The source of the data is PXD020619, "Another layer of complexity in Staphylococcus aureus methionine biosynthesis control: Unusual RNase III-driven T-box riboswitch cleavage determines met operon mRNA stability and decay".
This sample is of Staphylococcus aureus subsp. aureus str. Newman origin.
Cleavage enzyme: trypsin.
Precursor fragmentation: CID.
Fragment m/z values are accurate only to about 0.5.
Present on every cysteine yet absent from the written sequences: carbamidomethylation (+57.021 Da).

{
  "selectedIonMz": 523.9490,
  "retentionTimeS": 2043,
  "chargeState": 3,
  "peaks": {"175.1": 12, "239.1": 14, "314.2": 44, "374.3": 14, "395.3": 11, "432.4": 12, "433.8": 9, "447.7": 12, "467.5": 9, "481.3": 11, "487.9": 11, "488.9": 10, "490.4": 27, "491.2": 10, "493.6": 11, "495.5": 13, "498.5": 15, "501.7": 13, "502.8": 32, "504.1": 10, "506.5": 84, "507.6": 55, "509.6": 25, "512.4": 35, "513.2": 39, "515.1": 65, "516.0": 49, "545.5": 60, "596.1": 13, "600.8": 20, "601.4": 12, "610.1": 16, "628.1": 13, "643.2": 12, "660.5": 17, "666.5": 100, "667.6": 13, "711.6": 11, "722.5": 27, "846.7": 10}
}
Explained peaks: y4 (498.5), y7^2 +NDK[Label:13C(6)15N(2)] (432.4), y9^2 +PE (545.5), y10^2 +E (610.1), y11^2 +I (666.5), y12^3 +H (490.4), b2 +TH (239.1), b4 or y4-NH3 (481.3)
Matches:
1. THIEPENDK[Label:13C(6)15N(2)]ITVR[Label:13C(6)15N(4)] | 50%